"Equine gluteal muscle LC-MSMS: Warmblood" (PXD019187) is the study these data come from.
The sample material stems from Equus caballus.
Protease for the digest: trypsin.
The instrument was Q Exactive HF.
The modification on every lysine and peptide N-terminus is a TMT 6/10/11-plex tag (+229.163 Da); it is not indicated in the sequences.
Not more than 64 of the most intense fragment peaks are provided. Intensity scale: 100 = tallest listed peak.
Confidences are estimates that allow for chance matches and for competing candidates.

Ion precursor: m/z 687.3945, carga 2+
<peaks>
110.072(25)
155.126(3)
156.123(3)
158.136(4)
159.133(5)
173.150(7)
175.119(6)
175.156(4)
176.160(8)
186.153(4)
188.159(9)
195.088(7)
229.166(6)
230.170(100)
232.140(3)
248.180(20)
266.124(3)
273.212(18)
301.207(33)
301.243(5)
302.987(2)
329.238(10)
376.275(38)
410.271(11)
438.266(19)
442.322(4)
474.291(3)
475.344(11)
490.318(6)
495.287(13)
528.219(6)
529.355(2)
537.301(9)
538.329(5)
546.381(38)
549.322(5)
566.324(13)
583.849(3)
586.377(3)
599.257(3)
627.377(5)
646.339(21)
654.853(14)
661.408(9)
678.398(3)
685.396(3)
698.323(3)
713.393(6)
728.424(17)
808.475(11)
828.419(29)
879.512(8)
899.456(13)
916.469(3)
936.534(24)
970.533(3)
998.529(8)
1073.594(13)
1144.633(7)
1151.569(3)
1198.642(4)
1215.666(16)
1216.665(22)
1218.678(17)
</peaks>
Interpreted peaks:
tag ion	230.170
y1	376.275
y3	546.381
b1	301.207
b6	828.419
immonium H	110.072
y7	936.534
b2	438.266
a1	273.212
y8	1073.594
b7	899.456
b4	566.324
b3	495.287
a2	410.271
y2	475.344
y5	808.475
y4	661.408
y8^2+	537.301
y6	879.512
b8	998.529
HG internal	195.088
b5	713.393
a4	538.329
a8	970.533
HGA internal	266.124
a5	685.396
prec-18^2+	678.398
y3-17	529.355
Ranked matches:
1) AHGAFDAVK | 99%
Mods: only the fixed ones
Calculated mass: 1372.7869 Da
Precursor mass error: -9.0 ppm
Backbone bonds with an ion: 8 of 8
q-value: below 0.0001
Source protein: C-1-tetrahydrofolate synthase, cytoplasmic (MTHFD1, A0A9L0SVF2)
Species: Equus caballus